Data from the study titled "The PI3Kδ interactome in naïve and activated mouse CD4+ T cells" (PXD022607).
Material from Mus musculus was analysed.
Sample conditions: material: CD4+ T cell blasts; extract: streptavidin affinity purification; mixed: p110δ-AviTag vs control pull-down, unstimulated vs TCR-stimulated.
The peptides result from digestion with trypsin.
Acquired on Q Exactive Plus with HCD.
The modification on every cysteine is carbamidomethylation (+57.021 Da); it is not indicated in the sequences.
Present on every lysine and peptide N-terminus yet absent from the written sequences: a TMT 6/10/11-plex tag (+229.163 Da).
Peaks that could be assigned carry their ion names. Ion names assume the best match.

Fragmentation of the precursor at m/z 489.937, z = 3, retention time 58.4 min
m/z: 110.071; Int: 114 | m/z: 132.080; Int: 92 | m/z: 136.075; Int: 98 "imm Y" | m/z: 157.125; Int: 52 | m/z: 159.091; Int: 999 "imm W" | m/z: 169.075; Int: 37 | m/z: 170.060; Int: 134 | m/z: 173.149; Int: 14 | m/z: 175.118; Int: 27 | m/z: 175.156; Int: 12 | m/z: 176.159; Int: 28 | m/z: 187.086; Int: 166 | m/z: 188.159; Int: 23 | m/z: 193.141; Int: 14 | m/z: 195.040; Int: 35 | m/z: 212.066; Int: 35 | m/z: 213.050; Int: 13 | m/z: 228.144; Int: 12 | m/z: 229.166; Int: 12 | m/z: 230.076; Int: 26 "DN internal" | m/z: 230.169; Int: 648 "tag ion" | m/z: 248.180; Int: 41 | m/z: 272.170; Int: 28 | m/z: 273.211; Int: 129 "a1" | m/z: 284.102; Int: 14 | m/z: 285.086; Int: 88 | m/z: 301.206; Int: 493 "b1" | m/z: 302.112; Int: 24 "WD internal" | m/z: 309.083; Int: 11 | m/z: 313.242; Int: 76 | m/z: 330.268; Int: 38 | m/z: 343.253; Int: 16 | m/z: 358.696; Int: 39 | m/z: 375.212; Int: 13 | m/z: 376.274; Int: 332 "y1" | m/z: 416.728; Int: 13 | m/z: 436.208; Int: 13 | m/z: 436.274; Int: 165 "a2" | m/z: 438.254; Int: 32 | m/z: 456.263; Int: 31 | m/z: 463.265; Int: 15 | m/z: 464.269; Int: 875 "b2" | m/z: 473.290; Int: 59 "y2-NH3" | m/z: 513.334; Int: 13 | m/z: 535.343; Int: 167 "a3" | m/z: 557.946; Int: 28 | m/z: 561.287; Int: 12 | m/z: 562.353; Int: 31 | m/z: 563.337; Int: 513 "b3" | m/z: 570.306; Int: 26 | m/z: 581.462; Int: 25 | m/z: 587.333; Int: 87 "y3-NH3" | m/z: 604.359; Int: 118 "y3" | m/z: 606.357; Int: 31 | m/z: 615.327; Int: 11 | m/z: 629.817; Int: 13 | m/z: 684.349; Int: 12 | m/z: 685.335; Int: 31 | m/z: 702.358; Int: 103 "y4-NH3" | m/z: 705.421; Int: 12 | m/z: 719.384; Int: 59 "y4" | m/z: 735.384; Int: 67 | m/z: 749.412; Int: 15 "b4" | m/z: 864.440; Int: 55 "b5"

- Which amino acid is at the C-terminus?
  Lysine, written K.

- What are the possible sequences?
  {"AYVWDNNK": "99%"}

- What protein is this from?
  Acetyl-CoA carboxylase 1 (Acaca, Q5SWU9), residues 2260 to 2267.

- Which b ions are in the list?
  b1, b2, b3, b4 and b5.

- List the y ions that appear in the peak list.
  y1, y3 and y4.

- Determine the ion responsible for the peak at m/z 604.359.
  That's y3 at m/z 604.359, in other words the last 3 residues (NNK), charge 1+.